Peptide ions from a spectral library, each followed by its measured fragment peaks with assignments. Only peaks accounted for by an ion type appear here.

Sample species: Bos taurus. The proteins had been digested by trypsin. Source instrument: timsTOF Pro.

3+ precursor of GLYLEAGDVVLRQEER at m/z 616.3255
334.178[16] b3
447.264[4] b4
465.264[3] y7++
514.796[14] y8++
572.311[3] y9++
576.307[3] b5
600.817[31] y10++
610.325[6] p-H2O+++
636.341[44] y11++
647.342[3] b6
686.344[3] b7-H2O
691.850[5] y12-H2O++
692.350[8] y12-NH3++
700.861[100] y12++
757.401[72] y13++
838.935[51] y14++
How sure: firm, 99%

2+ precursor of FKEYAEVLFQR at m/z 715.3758
261.161[8] internal LF
276.172[37] b2
364.150[14] internal EYA
387.202[16] b3-H2O
405.216[60] b3
450.240[26] y3
550.256[10] b4-H2O
563.330[34] y4
568.279[16] b4
639.313[13] b5
641.840[57] y10++
662.399[42] y5
706.372[34] p-H2O++
791.442[51] y6
862.478[47] y7
863.475[51] y7 iso1
867.415[11] b7
980.507[19] b8
1025.536[57] y8
1154.583[100] y9
How sure: firm, 99%

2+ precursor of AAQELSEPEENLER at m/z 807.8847
271.141[8] b3
304.161[8] y2
329.142[7] internal AQE
400.181[24] b4
485.268[10] a5
513.266[43] b5
582.289[9] b6-H2O
600.304[29] b6
672.815[7] y11++
711.328[38] b7-H2O
728.341[5] y12-NH3++
736.845[6] y12++
737.340[7] y12++ iso1
798.877[15] p-H2O++
799.381[27] p-H2O++ iso1
886.428[100] y7
1015.473[9] y8
1102.499[44] y9
How sure: firm, 99%